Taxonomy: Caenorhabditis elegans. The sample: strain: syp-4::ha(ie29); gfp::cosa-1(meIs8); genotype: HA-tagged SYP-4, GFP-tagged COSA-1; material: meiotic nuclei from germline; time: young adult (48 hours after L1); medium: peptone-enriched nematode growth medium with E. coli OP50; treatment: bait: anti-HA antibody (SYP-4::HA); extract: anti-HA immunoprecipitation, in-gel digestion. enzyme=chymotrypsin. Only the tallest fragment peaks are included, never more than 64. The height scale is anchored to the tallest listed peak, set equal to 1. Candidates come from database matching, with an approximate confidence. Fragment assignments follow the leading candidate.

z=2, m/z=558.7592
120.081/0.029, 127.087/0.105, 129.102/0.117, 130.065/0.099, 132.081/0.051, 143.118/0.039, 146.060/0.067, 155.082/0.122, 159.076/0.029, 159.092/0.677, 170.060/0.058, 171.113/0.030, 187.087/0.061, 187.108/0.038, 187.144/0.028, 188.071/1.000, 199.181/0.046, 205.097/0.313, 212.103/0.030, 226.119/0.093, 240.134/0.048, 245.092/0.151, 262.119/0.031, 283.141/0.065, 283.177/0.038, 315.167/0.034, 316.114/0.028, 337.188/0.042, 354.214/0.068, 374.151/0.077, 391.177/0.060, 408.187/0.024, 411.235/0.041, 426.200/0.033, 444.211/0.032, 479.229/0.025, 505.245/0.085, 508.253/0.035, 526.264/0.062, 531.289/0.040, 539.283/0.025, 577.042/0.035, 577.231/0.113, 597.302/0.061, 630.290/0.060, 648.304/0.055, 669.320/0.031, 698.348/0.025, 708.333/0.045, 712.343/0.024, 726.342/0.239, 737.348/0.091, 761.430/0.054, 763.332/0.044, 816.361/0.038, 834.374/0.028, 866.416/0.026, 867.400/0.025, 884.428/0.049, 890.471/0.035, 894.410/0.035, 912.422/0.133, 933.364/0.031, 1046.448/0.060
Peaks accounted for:
* 205.097 = y1
* 391.177 = y2
* 834.374 = y6
* 155.082 = b2
* 283.141 = b3
* 411.235 = b4
* 526.264 = b5
* 597.302 = b6
* 726.342 = b7
* 912.422 = b8
* 187.087 = y1-H2O
* 816.361 = y6-H2O
* 508.253 = b5-H2O
* 708.333 = b7-H2O
* 894.410 = b8-H2O
* 127.087 = a2
* 698.348 = a7
* 884.428 = a8
* 315.167 = int. KDA
* 316.114 = int. DAE
* 354.214 = int. PQK
* 444.211 = int. KDAE
* 669.320 = int. PQKDAE
* 159.092 = W immonium
Call: GPQKDAEWW
Probability: 0.99
Monoisotopic mass: 1115.5036 Da
Error: +0.2 ppm
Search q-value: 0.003
Order not fixed by the main ion series: G1-P2